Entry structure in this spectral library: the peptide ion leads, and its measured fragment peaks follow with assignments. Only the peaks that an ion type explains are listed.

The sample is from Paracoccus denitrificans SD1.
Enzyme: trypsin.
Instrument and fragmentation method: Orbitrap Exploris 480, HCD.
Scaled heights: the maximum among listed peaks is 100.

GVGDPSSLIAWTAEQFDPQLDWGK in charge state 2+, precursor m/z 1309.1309
[186.123, 2] "a3"
[204.134, 11] "y2"
[329.144, 3] "b4"
[339.202, 3] "internal-PQL"
[341.144, 9] "internal-DPQ"
[385.207, 12] "internal-PSSL"
[390.214, 17] "y3"
[454.232, 15] "internal-DPQL"
[498.290, 10] "internal-PSSLI"
[505.239, 13] "y4"
[513.225, 3] "b6"
[569.330, 3] "internal-PSSLIA"
[600.264, 4] "b7"
[618.325, 9] "y5"
[695.337, 8] "b8-H2O"
[713.346, 21] "b8"
[798.432, 2] "a9"
[808.415, 7] "b9-H2O"
[826.430, 21] "b9"
[843.436, 100] "y7"
[879.462, 4] "b10-H2O"
[897.467, 10] "b10"
[958.456, 16] "y8"
[1065.526, 3] "b11-H2O"
[1083.544, 7] "b11"
[1105.531, 11] "y9"
[1166.589, 3] "b12-H2O"
[1184.599, 9] "b12"
[1216.552, 3] "y10-NH3"
[1233.588, 4] "y10"
[1362.633, 7] "y11"
[1363.642, 8] "y11 isotope"
[1433.673, 18] "y12"
[1516.725, 3] "y13-H2O"
[1534.725, 32] "y13"
[1720.784, 27] "y14"
[1774.843, 3] "b17"
[1791.830, 35] "y15"
[1904.910, 17] "y16"
Estimated confidence: 99%

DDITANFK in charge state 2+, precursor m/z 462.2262
[74.061, 4] "Imm-T"
[84.081, 6] "Imm-K-NH3"
[86.097, 100] "Imm-L/I"
[87.056, 4] "Imm-N"
[88.040, 10] "a1"
[120.081, 11] "Imm-F"
[129.102, 10] "y1-H2O"
[130.087, 5] "y1-NH3"
[147.113, 10] "y1"
[203.066, 14] "a2"
[213.050, 2] "b2-H2O"
[231.061, 14] "b2"
[287.135, 6] "internal-TAN"
[294.181, 10] "y2"
[344.144, 2] "b3"
[391.197, 3] "y3-NH3"
[408.223, 7] "y3"
[434.203, 2] "internal-TANF"
[479.261, 12] "y4"
[580.308, 37] "y5"
[693.394, 9] "y6"
Estimated confidence: 99%

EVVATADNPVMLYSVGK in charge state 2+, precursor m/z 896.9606
[129.102, 5] "y1-H2O"
[130.086, 2] "y1-NH3"
[143.118, 2] "internal-VA-CO"
[145.097, 2] "internal-AT-CO"
[147.113, 5] "y1"
[155.081, 4] "internal-AT-H2O"
[171.113, 10] "internal-VA"
[173.092, 12] "internal-AT"
[186.124, 4] "y2-H2O"
[199.144, 2] "internal-VV"
[201.123, 55] "a2"
[204.134, 32] "y2"
[211.108, 13] "b2-H2O"
[229.118, 100] "b2"
[254.150, 12] "internal-VAT-H2O"
[270.182, 2] "internal-VVA"
[272.161, 8] "internal-VAT"
[288.119, 5] "internal-TAD"
[303.202, 12] "y3"
[310.176, 36] "b3-H2O"
[328.187, 43] "b3"
[359.156, 8] "internal-ATAD"
[371.230, 4] "a4"
[381.212, 8] "b4-H2O"
[390.234, 36] "y4"
[399.223, 21] "b4"
[402.163, 4] "internal-TADN"
[441.251, 4] "internal-PVML"
[482.261, 18] "b5-H2O"
[497.277, 3] "y9++"
[500.271, 7] "b5"
[535.289, 7] "y5-H2O"
[553.298, 43] "y5"
[571.314, 2] "b6"
[604.314, 4] "internal-PVMLY"
[666.380, 25] "y6"
[724.359, 7] "y14-H2O++"
[773.904, 6] "y15-H2O++"
[782.365, 5] "b8-H2O"
[783.348, 2] "b8-NH3"
[797.422, 30] "y7"
[888.452, 4] "precursor-NH3++"
[993.543, 78] "y9"
[1107.585, 31] "y10"
[1222.612, 48] "y11"
[1293.651, 43] "y12"
[1376.687, 2] "y13-H2O"
[1377.680, 4] "y13-NH3"
[1394.699, 49] "y13"
[1447.724, 5] "y14-H2O"
[1448.735, 6] "y14-H2O isotope"
[1465.738, 38] "y14"
[1564.801, 7] "y15"
Estimated confidence: 99%

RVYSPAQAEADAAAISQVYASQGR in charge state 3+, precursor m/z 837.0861
[175.119, 6] "y1"
[185.128, 3] "internal-AI"
[187.071, 5] "internal-AD"
[201.087, 8] "internal-AE"
[201.123, 4] "internal-IS"
[216.098, 10] "internal-SQ"
[232.140, 14] "y2"
[258.109, 8] "internal-ADA"
[272.124, 4] "internal-AEA"
[297.155, 6] "internal-PAQ"
[298.103, 3] "internal-EAD-H2O"
[302.165, 2] "b5++"
[315.167, 5] "internal-SQV"
[316.114, 5] "internal-EAD"
[329.145, 7] "internal-QAE"
[337.685, 3] "b6++"
[360.198, 10] "y3"
[387.151, 12] "internal-AEAD"
[401.714, 11] "b7++"
[419.238, 8] "b3"
[437.233, 20] "b8++"
[447.231, 33] "y4"
[488.258, 3] "b4-H2O"
[501.753, 26] "b9++"
[506.272, 16] "b4"
[518.268, 36] "y5"
[537.273, 14] "b10++"
[585.779, 3] "b11-H2O++"
[586.281, 4] "b11-H2O++ isotope"
[594.785, 51] "b11++"
[621.298, 7] "b12-H2O++"
[630.304, 55] "b12++"
[656.818, 4] "b13-H2O++"
[657.312, 6] "b13-NH3++"
[665.822, 39] "b13++"
[674.361, 15] "b6"
[681.331, 80] "y6"
[692.331, 4] "b14-H2O++"
[701.341, 25] "b14++"
[757.883, 7] "b15++"
[780.399, 42] "y7"
[801.396, 6] "b16++"
[802.419, 33] "b7"
[873.457, 17] "b8"
[891.433, 4] "y8-NH3"
[908.458, 32] "y8"
[914.962, 6] "b18++"
[977.487, 3] "y9-H2O"
[978.464, 8] "y9-NH3"
[995.490, 100] "y9"
[1002.497, 15] "b9"
[1073.537, 8] "b10"
[1108.573, 42] "y10"
[1162.583, 3] "y11-NH3"
[1179.613, 31] "y11"
[1188.567, 15] "b11"
[1250.652, 15] "y12"
[1259.598, 8] "b12"
[1302.644, 3] "a13"
[1321.682, 5] "y13"
[1330.640, 17] "b13"
[1373.676, 5] "a14"
[1401.679, 33] "b14"
[1436.709, 6] "y14"
[1486.767, 3] "a15"
[1507.759, 3] "y15"
[1514.770, 9] "b15"
Estimated confidence: 99%

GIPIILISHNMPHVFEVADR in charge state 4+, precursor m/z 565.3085
[171.113, 13] "b2"
[175.119, 22] "y1"
[183.149, 100] "internal-IP-CO"
[199.180, 31] "internal-II-CO"
[207.125, 8] "internal-PH-CO"
[211.144, 64] "internal-IP"
[225.098, 10] "internal-SH"
[227.175, 29] "internal-II"
[235.119, 8] "internal-PH"
[249.124, 2] "internal-FE-CO"
[252.109, 2] "internal-HN"
[273.121, 2] "y2-NH3"
[277.117, 2] "internal-FE"
[290.146, 2] "y2"
[324.228, 34] "internal-IPI"
[339.141, 6] "internal-SHN"
[340.260, 8] "internal-IIL"
[361.182, 12] "y3"
[368.684, 2] "y6++"
[376.187, 2] "internal-VFE"
[383.149, 2] "internal-HNM"
[437.312, 18] "internal-IPII"
[460.251, 23] "y4"
[470.179, 8] "internal-SHNM"
[484.566, 6] "y12+++"
[486.750, 6] "y8++"
[513.576, 8] "y13+++"
[522.781, 34] "y18++++"
[523.032, 28] "y18++++ isotope"
[535.275, 18] "y9++"
[551.274, 12] "y14+++"
[571.283, 2] "y5-H2O"
[588.968, 15] "y15+++"
[589.296, 48] "y5"
[600.791, 2] "y10++"
[626.659, 34] "y16+++"
[637.427, 5] "internal-PIILIS"
[657.817, 10] "y11++"
[664.356, 12] "y17+++"
[696.704, 9] "y18+++"
[726.344, 24] "y12++"
[736.362, 84] "y6"
[760.861, 5] "y13-H2O++"
[761.351, 4] "y13-NH3++"
[769.861, 48] "y13++"
[826.403, 37] "y14++"
[835.430, 24] "y7"
[874.430, 2] "y15-NH3++"
[882.945, 29] "y15++"
[930.480, 2] "y16-H2O++"
[939.490, 22] "y16++"
[972.488, 7] "y8"
[1069.543, 46] "y9"
[1200.589, 8] "y10"
[1314.618, 10] "y11"
Estimated confidence: 99%

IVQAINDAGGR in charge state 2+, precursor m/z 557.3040
[84.045, 16] "Imm-Q-NH3"
[86.097, 100] "Imm-L/I"
[101.071, 46] "Imm-Q"
[172.108, 10] "internal-QA-CO"
[175.119, 5] "y1"
[185.130, 1] "internal-AI"
[185.165, 98] "a2"
[200.103, 15] "internal-QA"
[213.160, 36] "b2"
[228.135, 20] "internal-VQ"
[232.141, 2] "y2"
[272.136, 2] "y3-NH3"
[289.161, 12] "y3"
[299.172, 8] "internal-VQA"
[313.187, 7] "internal-QAI"
[323.205, 1] "b3-H2O"
[341.218, 26] "b3"
[343.165, 2] "y7-NH3++"
[351.680, 2] "y7++"
[360.198, 39] "y4"
[412.255, 12] "b4"
[442.223, 61] "y9-H2O++"
[451.225, 2] "y9++"
[475.227, 17] "y5"
[500.758, 1] "y10++"
[572.241, 5] "y6-NH3"
[589.268, 51] "y6"
[702.353, 51] "y7"
[773.390, 74] "y8"
[883.435, 6] "y9-H2O"
[884.422, 24] "y9-NH3"
[901.448, 68] "y9"
[1000.514, 8] "y10"
Estimated confidence: 99%